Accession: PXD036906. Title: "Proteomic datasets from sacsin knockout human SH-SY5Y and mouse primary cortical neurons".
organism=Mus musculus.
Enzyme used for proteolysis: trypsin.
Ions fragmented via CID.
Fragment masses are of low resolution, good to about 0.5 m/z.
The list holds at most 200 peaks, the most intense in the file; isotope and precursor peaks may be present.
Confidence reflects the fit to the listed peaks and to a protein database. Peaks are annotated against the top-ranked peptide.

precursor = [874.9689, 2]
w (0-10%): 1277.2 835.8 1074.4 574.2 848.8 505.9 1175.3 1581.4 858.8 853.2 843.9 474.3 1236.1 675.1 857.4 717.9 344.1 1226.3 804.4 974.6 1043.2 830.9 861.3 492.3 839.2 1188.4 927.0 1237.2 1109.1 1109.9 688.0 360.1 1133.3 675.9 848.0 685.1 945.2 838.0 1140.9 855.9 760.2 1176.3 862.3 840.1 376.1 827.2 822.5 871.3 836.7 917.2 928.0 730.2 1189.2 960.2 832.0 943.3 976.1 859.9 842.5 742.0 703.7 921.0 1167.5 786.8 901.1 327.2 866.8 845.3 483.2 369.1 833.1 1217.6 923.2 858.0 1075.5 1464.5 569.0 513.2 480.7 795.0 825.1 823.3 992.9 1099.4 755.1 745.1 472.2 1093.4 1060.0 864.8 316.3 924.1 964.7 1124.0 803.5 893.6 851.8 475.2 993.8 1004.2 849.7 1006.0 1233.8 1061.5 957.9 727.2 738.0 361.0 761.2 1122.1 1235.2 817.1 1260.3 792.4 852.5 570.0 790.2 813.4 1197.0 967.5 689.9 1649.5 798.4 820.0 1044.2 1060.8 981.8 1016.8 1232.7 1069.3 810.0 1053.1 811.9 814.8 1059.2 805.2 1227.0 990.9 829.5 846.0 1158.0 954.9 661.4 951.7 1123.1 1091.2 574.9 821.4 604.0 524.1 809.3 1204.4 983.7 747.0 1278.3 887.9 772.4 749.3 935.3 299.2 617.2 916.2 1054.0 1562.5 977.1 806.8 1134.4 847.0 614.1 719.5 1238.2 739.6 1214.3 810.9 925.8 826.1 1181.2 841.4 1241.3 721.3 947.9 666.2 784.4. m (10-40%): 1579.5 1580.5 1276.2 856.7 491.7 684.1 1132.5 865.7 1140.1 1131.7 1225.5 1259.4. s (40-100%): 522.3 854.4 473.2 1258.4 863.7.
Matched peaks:
y1	376.1
y2	473.2
y2 13C	474.3
y8-H2O²⁺	522.3
y3	574.2
y4	675.1
y5	804.4
y5 13C	805.2
precursor-H2O²⁺	865.7
b9	945.2
b10	1074.4
b10 13C	1075.5
y9	1132.5
y9 13C	1133.3
b11	1175.3
b11 13C	1176.3
b12-H2O	1258.4
b12-H2O 13C	1259.4
b12	1276.2
b12 13C	1277.2
Assignment: [Acetyl]-TSC[Carbamidomethyl]ILAGSLETTPK[TMT6plex] (confidence 95%)
PTMs: acetylation on the N-terminus, carbamidomethylation on C3 and a TMT 6/10/11-plex tag on K14
Elemental formula: C72[13C]4H130N17[15N]O26S
Theoretical neutral mass: 1747.9229 Da
Error: +0.2 ppm
Matched intensity: 37%
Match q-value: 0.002
Organism: Mus musculus
Precursor neutral mass: 1747.923 Da